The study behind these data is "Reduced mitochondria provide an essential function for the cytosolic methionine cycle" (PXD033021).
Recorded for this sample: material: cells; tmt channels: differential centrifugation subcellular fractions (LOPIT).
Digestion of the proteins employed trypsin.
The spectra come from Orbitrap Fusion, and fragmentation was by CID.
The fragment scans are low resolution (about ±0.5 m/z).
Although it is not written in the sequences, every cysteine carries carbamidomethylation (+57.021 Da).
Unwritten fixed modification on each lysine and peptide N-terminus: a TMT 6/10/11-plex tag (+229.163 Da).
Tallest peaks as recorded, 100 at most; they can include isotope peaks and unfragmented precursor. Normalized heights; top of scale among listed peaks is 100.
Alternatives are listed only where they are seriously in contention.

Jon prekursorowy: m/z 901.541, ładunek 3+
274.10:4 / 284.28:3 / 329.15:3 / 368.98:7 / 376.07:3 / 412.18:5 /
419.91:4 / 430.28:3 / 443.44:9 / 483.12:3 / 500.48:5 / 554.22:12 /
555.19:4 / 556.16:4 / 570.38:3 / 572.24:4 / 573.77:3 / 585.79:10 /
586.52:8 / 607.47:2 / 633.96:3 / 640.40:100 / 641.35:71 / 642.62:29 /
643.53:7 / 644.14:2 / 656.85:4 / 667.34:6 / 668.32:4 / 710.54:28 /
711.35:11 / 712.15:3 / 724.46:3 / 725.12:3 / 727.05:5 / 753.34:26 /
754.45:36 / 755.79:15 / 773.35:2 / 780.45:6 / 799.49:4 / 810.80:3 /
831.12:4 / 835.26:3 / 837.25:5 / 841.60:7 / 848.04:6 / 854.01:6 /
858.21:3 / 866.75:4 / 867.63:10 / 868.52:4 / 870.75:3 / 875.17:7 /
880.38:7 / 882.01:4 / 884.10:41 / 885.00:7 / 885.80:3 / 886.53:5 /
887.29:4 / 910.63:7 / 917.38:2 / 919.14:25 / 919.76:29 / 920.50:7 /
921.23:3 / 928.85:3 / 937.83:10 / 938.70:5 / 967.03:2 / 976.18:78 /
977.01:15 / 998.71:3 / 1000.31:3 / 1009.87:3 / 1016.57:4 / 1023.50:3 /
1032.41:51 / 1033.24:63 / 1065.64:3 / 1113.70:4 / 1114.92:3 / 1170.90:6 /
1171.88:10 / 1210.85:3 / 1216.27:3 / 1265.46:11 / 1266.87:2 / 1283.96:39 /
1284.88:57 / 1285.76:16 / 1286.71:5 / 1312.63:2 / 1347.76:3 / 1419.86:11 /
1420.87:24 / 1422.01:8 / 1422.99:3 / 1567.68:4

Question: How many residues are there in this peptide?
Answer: It contains 25 residues.

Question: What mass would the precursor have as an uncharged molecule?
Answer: 2701.601 Da, the result of (m/z minus 1.00728) times 3.

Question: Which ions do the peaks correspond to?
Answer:
274.10  y2 +VR
640.40  y6
753.34  y7 +L
866.75  y8 +L
937.83  y9 +A
1419.86  y14
710.54  y14^2
1016.57  y20^2
329.15  b1 +V
570.38  b4 +GAI
443.44  b7^2 +TTL
998.71  b8 +L
1113.70  b9 +D
1170.90  b10 +G
585.79  b10^2
1283.96  b11 +L
642.62  b11^2
919.14  b17^2
1032.41  b19^2 +LL
754.45  b6-18
867.63  b7-18
868.52  b7-18 M+1
938.70  y9 M+1

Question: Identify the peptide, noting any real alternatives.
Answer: VGAITTLLDGLPADQAALLPVGLVR, probability 99%

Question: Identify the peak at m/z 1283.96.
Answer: The annotation at m/z 1283.96 is b11, which stands for the first 11 residues (VGAITTLLDGL), charge 1+.

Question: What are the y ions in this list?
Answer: y2, y6, y7, y8, y9, y14 and y20.